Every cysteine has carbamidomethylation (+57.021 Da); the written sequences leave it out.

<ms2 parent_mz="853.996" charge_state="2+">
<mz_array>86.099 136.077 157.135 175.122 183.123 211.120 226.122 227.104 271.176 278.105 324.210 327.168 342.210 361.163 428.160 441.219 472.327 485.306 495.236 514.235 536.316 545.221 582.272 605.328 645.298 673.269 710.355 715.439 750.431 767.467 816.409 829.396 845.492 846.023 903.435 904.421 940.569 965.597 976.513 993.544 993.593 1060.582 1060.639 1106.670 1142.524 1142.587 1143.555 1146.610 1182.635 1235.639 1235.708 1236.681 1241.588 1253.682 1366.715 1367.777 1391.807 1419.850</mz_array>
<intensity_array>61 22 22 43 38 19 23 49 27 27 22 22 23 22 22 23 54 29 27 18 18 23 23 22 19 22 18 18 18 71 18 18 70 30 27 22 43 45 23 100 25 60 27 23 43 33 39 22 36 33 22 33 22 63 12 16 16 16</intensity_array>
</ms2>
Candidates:
1. RALIAGGGAPEIELALR - good, 90%
Modifications: none
Matched intensity: 34%
Cleavages seen: 5 of 16
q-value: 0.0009
Protein's organism: Homo sapiens
Observed mass: 1705.977 Da
Residues whose order the peaks leave open: R1-I4, G6-A9, P10-E11, I12-E13, L14-R17
Interpreted peaks: {"y_4": 472.327, "y_12": 1182.635, "y_13": 1253.682, "b_9": 767.467, "b_11": 993.544, "y_2-NH3": 271.176, "y_3-NH3": 342.210, "y_13-NH3": 1236.681, "b_2-NH3": 211.120, "b_9-NH3": 750.431, "b_11-NH3": 976.513, "precursor-NH3^2+": 845.492, "L/I immonium": 86.099}

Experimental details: Taxonomy: Homo sapiens. Recorded for this sample: material: induced pluripotent stem cells; strain: 32R1-P32. Proteins were subjected to digestion with trypsin. Spectra from TripleTOF 5600.